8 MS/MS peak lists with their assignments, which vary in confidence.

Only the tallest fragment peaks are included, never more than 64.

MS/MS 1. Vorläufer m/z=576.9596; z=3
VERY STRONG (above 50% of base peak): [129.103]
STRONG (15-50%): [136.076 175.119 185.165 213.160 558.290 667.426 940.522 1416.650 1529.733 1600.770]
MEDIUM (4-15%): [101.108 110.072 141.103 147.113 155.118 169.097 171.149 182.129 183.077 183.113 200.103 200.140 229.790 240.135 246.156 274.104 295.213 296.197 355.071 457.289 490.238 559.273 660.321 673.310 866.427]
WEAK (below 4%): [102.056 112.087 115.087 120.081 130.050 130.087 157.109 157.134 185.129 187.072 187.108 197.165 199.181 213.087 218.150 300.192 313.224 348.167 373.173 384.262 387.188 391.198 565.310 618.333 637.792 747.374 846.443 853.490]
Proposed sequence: KALAAAGYDVEKNNSR with a sodium ion in place of a proton (+21.982 Da); the site is not settled
Match probability: 90%
Fragment annotation:
y1 175.119
y4 490.238
y5 618.333
y6 747.374
y7 846.443
y11^2 637.792
y12^2 673.310
y13 1416.650
y14 1529.733
y15 1600.770
b2 200.140
b3 313.224
b4 384.262
y1-18 157.109
b2-18 182.129
b2-17 183.113
b3-18 295.213
b3-17 296.197
a1 101.108
internal AAG 200.103
imm(E) 102.056
imm(R-17) 112.087
imm(Y) 136.076

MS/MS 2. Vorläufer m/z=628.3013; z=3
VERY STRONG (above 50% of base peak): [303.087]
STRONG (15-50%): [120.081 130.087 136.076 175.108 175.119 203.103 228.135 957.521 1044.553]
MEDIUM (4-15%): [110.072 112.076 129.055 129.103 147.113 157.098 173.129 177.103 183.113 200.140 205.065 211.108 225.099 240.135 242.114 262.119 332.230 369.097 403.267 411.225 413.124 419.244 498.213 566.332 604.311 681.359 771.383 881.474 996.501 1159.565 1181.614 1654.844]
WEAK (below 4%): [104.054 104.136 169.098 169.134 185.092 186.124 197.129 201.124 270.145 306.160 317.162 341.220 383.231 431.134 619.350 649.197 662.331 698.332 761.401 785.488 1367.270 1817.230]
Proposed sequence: TTGFGM(ox)IYDSLDYAK(cam)K
Match probability: 90%
Modifications: oxidation on M6 and carbamidomethylation on K15; Intensity explained: 33%; Backbone bonds with an ion: 9 of 15; Protein match: Small ribosomal subunit protein eS24 (Rps24, P62849); Organism: Mus musculus; Residues whose order the peaks leave open: G3-I7, S10-L11
Fragment annotation:
y1 147.113
y2 332.230
y3 403.267
y4 566.332
y5 681.359
y7 881.474
y8 996.501
y9 1159.565
b2 203.103
y1-18 129.103
y1-17 130.087
b2-18 185.092
b3-18 242.114
a2 175.108
internal GFG 262.119
imm(M) 104.054
imm(F) 120.081
imm(Y) 136.076

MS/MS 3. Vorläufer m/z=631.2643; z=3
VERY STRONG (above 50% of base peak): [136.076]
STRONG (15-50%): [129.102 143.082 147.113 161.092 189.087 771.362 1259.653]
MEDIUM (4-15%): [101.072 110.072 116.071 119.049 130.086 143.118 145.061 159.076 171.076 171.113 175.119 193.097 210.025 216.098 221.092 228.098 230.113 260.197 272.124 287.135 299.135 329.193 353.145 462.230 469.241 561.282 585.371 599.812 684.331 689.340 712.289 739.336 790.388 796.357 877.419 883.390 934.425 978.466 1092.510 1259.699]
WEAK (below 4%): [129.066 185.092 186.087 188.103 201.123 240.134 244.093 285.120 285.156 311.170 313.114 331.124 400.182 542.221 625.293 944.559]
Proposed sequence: GGSYGGGEEASGSGGGYGGGSGK
Match probability: 90%
Modifications: none; Intensity explained: 35%; Backbone bonds with an ion: 6 of 22; Protein match: Keratin, type I cytoskeletal 9 (KRT9, P35527); Organism: Homo sapiens; Residues whose order the peaks leave open: G1-G12, G18-G22
Fragment annotation:
y1 147.113
y6 462.230
y7 625.293
y9 739.336
y10 796.357
y11 883.390
y1-18 129.102
y1-17 130.086
internal ASG 216.098
internal GGE 244.093
imm(Y) 136.076

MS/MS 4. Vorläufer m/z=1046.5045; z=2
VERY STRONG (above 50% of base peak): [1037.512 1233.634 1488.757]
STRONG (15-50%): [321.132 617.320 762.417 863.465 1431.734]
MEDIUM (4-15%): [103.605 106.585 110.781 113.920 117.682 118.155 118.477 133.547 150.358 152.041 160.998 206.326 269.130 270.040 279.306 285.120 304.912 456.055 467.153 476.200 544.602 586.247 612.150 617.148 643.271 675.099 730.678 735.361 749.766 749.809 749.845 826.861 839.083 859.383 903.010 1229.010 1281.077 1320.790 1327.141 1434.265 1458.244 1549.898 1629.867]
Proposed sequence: SSVDSQGPTPVC(pam)TPTFLER
Match probability: 40%
Fragment annotation:
y6 762.417
y7 863.465
y8 1037.512
y10 1233.634
y10^2 617.320
y12 1431.734
y13 1488.757
b5 476.200
b9 859.383
b6-18 586.247
b7-18 643.271

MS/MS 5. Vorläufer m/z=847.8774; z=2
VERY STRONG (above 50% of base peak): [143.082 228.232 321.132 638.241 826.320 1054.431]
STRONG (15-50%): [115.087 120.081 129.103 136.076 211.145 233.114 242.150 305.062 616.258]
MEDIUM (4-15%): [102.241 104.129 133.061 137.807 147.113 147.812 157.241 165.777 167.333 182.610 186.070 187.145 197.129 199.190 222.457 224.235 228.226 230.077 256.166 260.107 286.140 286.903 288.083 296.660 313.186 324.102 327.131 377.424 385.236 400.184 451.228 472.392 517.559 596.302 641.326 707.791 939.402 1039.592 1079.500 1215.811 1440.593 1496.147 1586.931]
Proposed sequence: AALGDNVDISTPNDGDV + a sodium ion in place of a proton (+21.982 Da) (site open)
Match probability: 90%
Fragment annotation:
y2 233.114
y6 638.241
y8 826.320
y9 939.402
y10 1054.431
b2 143.082
b3 256.166
b4 313.186
b7 641.326
a2 115.087
internal ALG 242.150
internal LGD 286.140
internal LGDN 400.184

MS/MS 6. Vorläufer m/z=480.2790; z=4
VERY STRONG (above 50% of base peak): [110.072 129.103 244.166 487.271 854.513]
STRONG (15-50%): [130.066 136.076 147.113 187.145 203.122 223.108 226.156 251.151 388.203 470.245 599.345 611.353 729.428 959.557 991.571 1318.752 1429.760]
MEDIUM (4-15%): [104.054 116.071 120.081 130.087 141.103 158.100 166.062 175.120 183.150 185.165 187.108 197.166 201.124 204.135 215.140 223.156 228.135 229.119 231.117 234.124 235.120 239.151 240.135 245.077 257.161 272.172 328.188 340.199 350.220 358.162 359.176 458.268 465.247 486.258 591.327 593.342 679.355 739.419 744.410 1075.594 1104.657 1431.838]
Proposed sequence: KQMVIDVLHPGK(cam)ATVPK
Match probability: 65%
Fragment annotation:
y1 147.113
y2 244.166
y8 854.513
y9 991.571
y10 1104.657
y12 1318.752
y13 1431.838
b2 257.161
b3 388.203
b4 487.271
y1-18 129.103
y1-17 130.087
y2-18 226.156
b2-18 239.151
b2-17 240.135
b4-17 470.245
precursor^2 959.557
internal TV 201.124
internal MV-28 203.122
internal LH-28 223.156
internal ID 229.119
internal MV 231.117
internal HP 235.120
internal LH 251.151
internal VID 328.188
internal PGK(cam) 340.199
internal VLH 350.220
internal QMV 359.176
internal DVLH 465.247
internal PGK(cam)ATV 611.353
imm(M) 104.054
imm(H) 110.072

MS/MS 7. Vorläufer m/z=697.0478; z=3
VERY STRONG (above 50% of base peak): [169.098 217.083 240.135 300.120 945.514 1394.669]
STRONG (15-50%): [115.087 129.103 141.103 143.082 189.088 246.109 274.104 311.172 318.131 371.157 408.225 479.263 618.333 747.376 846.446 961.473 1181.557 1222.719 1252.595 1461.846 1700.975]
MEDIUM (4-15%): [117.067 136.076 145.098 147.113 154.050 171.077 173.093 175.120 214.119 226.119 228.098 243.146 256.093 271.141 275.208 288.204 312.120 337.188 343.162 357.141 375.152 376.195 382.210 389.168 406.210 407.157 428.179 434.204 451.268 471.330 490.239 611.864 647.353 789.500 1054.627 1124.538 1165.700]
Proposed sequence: SETAPAAPAAPAPAEK(cam)TPVKK
Match probability: 25%
Could also be: SETAPAAPAAPAPAE(cam)KTPVKK, 15%
Localization is not certain.
Fragment annotation, taking the likeliest candidate:
y1 147.113
y2 275.208
y4 471.330
y9 1054.627
y11 1222.719
y11^2 611.864
y14 1461.846
y17 1700.975
b2 217.083
b3 318.131
b4 389.168
y1-18 129.103
b3-18 300.120
b4-18 371.157
a2 189.088
internal APA 240.135
internal APAA 311.172
internal PAAP 337.188
internal PAAPA 408.225
internal PAAPAA 479.263

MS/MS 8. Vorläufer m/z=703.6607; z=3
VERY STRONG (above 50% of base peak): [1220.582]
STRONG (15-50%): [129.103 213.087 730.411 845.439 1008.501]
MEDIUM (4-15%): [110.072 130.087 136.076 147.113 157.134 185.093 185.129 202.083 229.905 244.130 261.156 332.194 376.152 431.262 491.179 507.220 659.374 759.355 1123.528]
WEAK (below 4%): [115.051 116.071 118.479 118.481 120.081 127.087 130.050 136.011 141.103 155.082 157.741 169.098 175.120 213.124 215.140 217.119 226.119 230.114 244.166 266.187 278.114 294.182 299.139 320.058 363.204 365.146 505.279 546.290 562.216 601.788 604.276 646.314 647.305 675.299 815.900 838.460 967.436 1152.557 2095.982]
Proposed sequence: SNYNLPMHK(cam)MMNTDLSR
Match probability: 35%
Fragment annotation:
y1 175.120
y8 967.436
y9 1152.557
y12^2 759.355
y13^2 815.900
b2 202.083
b3 365.146
imm(H) 110.072
imm(Y) 136.076

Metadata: The sample was sourced from Mus musculus. Enzymatic digestion was performed using trypsin. The instrument in this experiment was Q Exactive HF. The peak lists were processed by MaxQuant, which moves fragments of known charge to their 1+ m/z.